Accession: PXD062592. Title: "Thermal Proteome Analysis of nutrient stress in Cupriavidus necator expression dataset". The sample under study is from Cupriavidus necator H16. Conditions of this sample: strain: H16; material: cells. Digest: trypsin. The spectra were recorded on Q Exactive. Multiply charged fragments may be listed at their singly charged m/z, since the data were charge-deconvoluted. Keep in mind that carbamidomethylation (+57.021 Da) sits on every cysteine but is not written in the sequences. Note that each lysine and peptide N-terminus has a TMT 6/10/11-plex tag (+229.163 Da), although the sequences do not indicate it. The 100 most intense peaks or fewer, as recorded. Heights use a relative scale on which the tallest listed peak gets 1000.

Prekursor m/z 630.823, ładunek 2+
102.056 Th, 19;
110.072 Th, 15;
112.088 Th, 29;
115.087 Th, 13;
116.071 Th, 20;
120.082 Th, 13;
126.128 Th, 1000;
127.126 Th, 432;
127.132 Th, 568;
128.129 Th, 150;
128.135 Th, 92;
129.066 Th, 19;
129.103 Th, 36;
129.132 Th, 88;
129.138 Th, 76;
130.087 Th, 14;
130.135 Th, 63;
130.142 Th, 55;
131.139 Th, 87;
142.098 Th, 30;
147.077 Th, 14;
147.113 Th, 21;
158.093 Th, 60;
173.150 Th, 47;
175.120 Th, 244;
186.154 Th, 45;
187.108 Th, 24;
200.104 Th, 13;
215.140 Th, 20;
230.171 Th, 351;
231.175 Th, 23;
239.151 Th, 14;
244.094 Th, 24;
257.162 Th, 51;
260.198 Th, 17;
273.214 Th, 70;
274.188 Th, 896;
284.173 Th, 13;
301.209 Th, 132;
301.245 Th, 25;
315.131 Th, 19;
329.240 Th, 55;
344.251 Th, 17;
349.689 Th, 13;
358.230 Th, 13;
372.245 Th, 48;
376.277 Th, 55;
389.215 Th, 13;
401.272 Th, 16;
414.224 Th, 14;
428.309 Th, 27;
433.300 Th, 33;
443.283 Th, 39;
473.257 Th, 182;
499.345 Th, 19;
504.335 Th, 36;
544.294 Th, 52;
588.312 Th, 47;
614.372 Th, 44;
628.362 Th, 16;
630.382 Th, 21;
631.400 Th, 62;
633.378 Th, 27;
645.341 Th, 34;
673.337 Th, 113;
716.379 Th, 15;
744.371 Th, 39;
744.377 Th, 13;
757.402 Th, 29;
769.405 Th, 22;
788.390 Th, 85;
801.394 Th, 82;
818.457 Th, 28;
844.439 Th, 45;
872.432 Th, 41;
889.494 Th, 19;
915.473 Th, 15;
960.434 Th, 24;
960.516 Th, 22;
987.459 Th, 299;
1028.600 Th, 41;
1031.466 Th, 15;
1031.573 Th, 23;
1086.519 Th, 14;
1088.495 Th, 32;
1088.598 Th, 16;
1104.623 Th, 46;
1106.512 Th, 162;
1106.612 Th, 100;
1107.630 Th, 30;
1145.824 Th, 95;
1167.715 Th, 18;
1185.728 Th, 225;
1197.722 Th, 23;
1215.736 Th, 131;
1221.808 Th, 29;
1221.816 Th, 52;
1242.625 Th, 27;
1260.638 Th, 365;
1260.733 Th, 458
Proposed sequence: AGDAEAGADVR (0.99)
Mods: only the fixed ones
Molecular formula: C48[13C]4H86N15[15N]O20
Theoretical neutral mass: 1259.6309 Da
Intensity explained: 70%
Protein: DUF484 family protein (H16_A0118, Q0KFF1)
Location: 176-186
Organism: Cupriavidus necator
Fragment annotation:
- 102.056: E immonium
- 112.088: R-NH3 immonium
- 126.128: reporter
- 127.126: reporter
- 127.132: reporter
- 128.129: reporter
- 128.135: reporter
- 129.066: int AG
- 129.132: reporter
- 129.138: reporter
- 130.135: reporter
- 130.142: reporter
- 131.139: reporter
- 158.093: y1-NH3
- 175.120: y1
- 200.104: int AGA
- 230.171: intact tag
- 231.175: intact tag iso1
- 244.094: int GDA
- 257.162: y2-NH3
- 273.214: a1
- 274.188: y2
- 301.209: b1
- 315.131: int AGAD
- 358.230: b2
- 389.215: y3
- 473.257: b3
- 544.294: b4
- 588.312: y6
- 645.341: a5
- 673.337: b5
- 716.379: a6
- 744.371: b6
- 788.390: y8
- 801.394: b7
- 844.439: a8
- 872.432: b8
- 960.434: y10
- 987.459: b9
- 1086.519: b10
- 1260.638: precursor